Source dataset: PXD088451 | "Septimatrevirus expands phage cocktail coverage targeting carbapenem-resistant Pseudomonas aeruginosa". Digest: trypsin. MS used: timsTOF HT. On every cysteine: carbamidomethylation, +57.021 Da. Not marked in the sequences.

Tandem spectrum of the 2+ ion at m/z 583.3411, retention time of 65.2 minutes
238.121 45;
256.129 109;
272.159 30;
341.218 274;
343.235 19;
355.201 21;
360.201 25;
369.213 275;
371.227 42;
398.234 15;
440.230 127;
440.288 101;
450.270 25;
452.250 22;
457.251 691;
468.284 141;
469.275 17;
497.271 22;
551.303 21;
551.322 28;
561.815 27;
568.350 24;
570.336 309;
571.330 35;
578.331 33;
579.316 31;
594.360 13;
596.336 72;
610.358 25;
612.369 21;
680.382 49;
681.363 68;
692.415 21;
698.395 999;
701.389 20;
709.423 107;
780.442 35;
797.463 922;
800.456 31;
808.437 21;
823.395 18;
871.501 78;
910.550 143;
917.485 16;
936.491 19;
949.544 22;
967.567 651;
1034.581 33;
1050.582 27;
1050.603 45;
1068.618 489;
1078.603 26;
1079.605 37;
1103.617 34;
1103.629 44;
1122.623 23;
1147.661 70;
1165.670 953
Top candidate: PTGLVQIPNAR
P(correct): 0.99
Monoisotopic mass: 1164.6615 Da | Mass error: +5.3 ppm | Matched intensity: 88% | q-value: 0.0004 | From protein: Virion protein (A0A6M4B7P5) | Residues: 175-185 | Specificity: one end was not made by the enzyme
Matched peaks:
360.201,y3
457.251,y4
570.336,y5
698.395,y6
797.463,y7
910.550,y8
967.567,y9
1068.618,y10
256.129,b3
369.213,b4
468.284,b5
596.336,b6
709.423,b7
440.230,y4-NH3
681.363,y6-NH3
780.442,y7-NH3
1050.603,y10-H2O
238.121,b3-H2O
450.270,b5-H2O
578.331,b6-H2O
579.316,b6-NH3
341.218,a4
440.288,a5
1165.670,precursor
272.159,internal-TGL
371.227,internal-TGLV